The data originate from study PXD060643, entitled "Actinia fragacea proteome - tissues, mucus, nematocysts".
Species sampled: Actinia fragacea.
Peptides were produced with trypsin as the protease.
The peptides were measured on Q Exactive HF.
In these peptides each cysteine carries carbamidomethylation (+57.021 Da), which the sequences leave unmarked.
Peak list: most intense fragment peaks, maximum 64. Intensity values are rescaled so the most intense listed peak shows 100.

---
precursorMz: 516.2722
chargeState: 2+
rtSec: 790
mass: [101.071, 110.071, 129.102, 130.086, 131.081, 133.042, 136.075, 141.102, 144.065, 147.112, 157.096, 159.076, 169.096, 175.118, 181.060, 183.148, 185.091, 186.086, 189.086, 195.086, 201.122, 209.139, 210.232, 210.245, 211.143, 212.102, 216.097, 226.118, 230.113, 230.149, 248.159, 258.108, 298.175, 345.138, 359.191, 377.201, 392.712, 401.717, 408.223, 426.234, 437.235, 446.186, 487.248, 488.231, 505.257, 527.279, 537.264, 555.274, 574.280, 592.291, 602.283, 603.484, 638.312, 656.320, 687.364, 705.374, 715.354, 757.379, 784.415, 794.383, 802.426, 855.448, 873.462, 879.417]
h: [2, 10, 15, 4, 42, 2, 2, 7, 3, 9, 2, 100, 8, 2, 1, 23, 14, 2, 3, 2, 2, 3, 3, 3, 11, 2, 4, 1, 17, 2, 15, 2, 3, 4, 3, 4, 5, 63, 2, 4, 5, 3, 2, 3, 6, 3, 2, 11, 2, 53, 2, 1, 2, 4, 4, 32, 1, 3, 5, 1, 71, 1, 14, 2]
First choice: SAAPLSQETK - 0.99
Modified residues: none
Chemical formula: C43H74N12O17
Theoretical neutral mass: 1030.5295 Da
Matched intensity: 90%
Bonds covered: 8 of 9
Protein match: Nascent polypeptide-associated complex subunit alpha, muscle-specific form-like isoform X1 (LOC116289450, A0A6P8H9N4)
Measured neutral mass: 1030.530 Da
Interpreted peaks:
101.071,Imm-Q
129.102,y1-H2O
130.086,y1-NH3
131.081,a2
141.102,internal-AP-CO
147.112,y1
159.076,b2
169.096,internal-AP
183.148,internal-PL-CO
201.122,internal-LS
211.143,internal-PL
212.102,b3-H2O
216.097,internal-SQ
230.113,b3
230.149,y2-H2O
248.159,y2
258.108,internal-QE
298.175,internal-PLS
345.138,internal-SQE
359.191,y3-H2O
377.201,y3
392.712,y7-H2O^2+
401.717,y7^2+
426.234,internal-PLSQ
437.235,y8^2+
446.186,internal-SQET
487.248,y4-H2O
488.231,y4-NH3
505.257,y4
527.279,b6
555.274,internal-PLSQE
574.280,y5-H2O
592.291,y5
638.312,b7-NH3
656.320,internal-PLSQET
687.364,y6-H2O
705.374,y6
784.415,y7-H2O
802.426,y7
855.448,y8-H2O
873.462,y8